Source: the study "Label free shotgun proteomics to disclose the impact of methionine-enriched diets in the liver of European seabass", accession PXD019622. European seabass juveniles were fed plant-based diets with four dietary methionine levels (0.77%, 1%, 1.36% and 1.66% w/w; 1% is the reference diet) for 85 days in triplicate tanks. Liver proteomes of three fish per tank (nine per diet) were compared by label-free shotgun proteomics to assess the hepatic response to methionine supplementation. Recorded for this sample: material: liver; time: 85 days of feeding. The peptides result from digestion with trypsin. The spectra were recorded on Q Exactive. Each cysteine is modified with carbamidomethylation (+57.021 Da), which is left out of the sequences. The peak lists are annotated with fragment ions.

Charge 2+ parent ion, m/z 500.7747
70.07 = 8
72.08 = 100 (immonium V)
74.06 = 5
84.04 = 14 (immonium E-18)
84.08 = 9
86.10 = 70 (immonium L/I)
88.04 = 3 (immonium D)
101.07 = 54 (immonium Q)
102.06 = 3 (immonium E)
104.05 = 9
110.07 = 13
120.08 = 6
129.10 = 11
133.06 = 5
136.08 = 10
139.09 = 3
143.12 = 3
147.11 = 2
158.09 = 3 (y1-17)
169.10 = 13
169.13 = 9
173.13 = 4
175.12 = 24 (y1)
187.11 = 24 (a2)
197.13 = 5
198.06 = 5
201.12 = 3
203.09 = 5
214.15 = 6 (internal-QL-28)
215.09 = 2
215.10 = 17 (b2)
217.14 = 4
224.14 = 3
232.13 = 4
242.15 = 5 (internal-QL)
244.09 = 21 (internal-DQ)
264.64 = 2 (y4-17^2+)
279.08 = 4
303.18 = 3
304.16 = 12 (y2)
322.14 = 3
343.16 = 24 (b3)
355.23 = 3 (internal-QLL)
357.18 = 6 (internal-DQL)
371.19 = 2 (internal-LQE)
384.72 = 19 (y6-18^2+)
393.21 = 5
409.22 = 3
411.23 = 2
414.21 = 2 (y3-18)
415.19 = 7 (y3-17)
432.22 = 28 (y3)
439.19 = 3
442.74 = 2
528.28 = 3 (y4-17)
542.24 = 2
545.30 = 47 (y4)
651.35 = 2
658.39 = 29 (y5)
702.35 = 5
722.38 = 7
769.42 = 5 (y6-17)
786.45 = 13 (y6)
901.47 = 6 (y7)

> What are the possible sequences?
#1 VDQLLQER - 0.99

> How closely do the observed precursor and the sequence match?
The mass error is -0.1 ppm, as the calculated m/z is 500.7747.